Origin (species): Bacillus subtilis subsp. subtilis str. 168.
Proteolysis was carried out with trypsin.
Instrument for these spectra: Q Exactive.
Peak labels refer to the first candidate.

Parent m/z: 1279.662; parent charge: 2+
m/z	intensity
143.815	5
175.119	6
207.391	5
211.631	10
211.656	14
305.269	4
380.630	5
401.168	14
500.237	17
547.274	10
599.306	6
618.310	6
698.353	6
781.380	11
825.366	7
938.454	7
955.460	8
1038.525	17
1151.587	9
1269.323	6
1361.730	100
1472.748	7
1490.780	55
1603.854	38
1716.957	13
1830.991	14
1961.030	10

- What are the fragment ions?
  547.274  y5
618.310  y6 +A
781.380  y7 +Y
1038.525  y10 +SGI
1151.587  y11 +L
1361.730  y13 +PL
1490.780  y14 +E
1603.854  y15 +I
1716.957  y16 +L
1830.991  y17 +N
401.168  b4
500.237  b5 +V
599.306  b6 +V
955.460  b9 +ENL
1472.748  y14-H2O
825.366  b8-NH3
938.454  b9-NH3

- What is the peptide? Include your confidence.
  VGDEVVENLIEPLLSGIYAGDIDK (prob. 99%)

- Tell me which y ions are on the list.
  y5, y6, y7, y10, y11, y13, y14, y15, y16 and y17.

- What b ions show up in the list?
  b4, b5, b6 and b9.

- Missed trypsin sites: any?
  It has none.